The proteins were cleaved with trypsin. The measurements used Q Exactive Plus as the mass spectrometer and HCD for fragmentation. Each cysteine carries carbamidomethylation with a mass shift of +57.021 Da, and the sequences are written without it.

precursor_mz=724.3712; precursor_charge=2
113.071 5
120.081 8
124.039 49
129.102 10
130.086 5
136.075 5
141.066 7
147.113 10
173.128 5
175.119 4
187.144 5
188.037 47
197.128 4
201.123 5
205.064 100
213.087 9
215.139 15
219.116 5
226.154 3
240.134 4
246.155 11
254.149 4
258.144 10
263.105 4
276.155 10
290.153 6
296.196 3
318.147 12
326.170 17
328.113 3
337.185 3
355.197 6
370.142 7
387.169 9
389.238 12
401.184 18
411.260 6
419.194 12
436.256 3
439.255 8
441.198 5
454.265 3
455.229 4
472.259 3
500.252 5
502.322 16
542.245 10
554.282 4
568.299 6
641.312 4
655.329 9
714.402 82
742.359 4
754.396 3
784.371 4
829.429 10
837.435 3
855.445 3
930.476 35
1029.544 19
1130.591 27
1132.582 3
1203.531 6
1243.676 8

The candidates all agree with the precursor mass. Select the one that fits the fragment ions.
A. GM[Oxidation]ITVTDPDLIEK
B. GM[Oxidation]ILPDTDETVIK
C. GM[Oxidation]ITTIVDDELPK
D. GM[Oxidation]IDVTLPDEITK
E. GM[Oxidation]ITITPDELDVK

Answer: A, GM[Oxidation]ITVTDPDLIEK.

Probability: 0.99
Peak identities:
205.064 → b2
714.402 → y6
930.476 → y8
1130.591 → y10
1029.544 → y9
401.184 → b4-H2O
326.170 → PDL internal
502.322 → y4
215.139 → IT internal
419.194 → b4
318.147 → b3
389.238 → y3
829.429 → y7
129.102 → y1-H2O
147.113 → y1
258.144 → y2-H2O
276.155 → y2
213.087 → DP internal
1243.676 → y11
439.255 → PDLI internal
141.066 → b2-CH4SO
290.153 → a3
355.197 → b4-CH4SO
568.299 → PDLIE internal
441.198 → DPDL internal
201.123 → TV internal
130.086 → y1-NH3
500.252 → b5-H2O
187.144 → IT-CO internal
173.128 → TV-CO internal
197.128 → IT-H2O internal
254.149 → b3-CH4SO
328.113 → DPD internal
454.265 → b5-CH4SO